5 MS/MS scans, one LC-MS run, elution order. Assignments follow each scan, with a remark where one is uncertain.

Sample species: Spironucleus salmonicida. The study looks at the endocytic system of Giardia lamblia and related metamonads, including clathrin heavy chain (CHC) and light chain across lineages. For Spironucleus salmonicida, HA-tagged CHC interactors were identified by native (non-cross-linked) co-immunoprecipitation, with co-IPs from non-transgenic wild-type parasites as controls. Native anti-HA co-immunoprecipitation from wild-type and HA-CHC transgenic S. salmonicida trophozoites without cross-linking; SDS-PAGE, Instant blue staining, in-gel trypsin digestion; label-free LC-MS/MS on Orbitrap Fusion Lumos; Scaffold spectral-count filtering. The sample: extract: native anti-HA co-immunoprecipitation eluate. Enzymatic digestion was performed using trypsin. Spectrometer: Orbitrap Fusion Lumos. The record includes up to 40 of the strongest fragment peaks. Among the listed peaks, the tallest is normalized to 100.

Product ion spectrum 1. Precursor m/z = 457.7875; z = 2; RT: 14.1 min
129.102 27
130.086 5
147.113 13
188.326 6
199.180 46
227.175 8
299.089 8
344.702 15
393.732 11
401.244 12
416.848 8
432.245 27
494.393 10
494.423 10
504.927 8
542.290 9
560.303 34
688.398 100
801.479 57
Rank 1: ILKQGVEK [90%]
Explained intensity: 85%
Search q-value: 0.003
Assignments:
| m/z | ion |
|---|---|
| 129.102 | y1-H2O |
| 130.086 | y1-NH3 |
| 147.113 | y1 |
| 199.180 | a2 |
| 227.175 | b2 |
| 344.702 | y6++ |
| 401.244 | y7++ |
| 432.245 | y4 |
| 542.290 | y5-H2O |
| 560.303 | y5 |
| 688.398 | y6 |
| 801.479 | y7 |

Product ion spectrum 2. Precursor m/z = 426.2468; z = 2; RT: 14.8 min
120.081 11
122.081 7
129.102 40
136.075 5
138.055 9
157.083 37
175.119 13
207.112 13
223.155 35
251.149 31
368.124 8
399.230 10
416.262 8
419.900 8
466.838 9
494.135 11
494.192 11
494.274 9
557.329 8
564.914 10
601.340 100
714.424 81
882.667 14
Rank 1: HLANQLR [80%]
Assignments:
| m/z | ion |
|---|---|
| 175.119 | y1 |
| 223.155 | a2 |
| 251.149 | b2 |
| 399.230 | y3-NH3 |
| 416.262 | y3 |
| 601.340 | y5 |
| 714.424 | y6 |

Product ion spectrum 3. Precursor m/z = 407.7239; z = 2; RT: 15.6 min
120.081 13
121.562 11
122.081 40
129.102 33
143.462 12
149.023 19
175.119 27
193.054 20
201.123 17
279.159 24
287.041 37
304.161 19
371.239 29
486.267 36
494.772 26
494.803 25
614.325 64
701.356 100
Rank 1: SLPNVER [60%]
Assignments:
| m/z | ion |
|---|---|
| 175.119 | y1 |
| 201.123 | b2 |
| 304.161 | y2 |
| 614.325 | y5 |

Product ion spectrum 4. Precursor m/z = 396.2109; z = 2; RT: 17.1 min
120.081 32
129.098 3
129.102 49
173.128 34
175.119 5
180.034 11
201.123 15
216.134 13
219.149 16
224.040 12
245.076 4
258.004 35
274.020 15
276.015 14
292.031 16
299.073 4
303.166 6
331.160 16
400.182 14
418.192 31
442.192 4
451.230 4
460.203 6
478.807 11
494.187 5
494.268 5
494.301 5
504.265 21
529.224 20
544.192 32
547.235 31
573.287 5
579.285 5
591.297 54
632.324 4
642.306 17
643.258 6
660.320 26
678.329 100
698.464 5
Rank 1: LSSKDEL [80%]
Assignments:
| m/z | ion |
|---|---|
| 173.128 | a2 |
| 201.123 | b2 |
| 216.134 | internal-SK |
| 245.076 | internal-DE |
| 303.166 | internal-SSK |
| 331.160 | internal-SKD |
| 418.192 | internal-SSKD |
| 460.203 | internal-SKDE |
| 504.265 | y4 |
| 573.287 | y5-H2O |
| 591.297 | y5 |
| 632.324 | a6 |
| 642.306 | b6-H2O |
| 660.320 | b6 |
| 678.329 | y6 |

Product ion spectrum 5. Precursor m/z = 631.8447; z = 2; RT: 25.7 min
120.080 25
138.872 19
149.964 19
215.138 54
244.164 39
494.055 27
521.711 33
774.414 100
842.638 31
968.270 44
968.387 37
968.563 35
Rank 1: EIFVVQM[+15.9949]GVPK [45%]
Assignments:
| m/z | ion |
|---|---|
| 120.080 | imm(F) |
| 215.138 | a2 |
| 244.164 | y2 |
| 774.414 | y7 |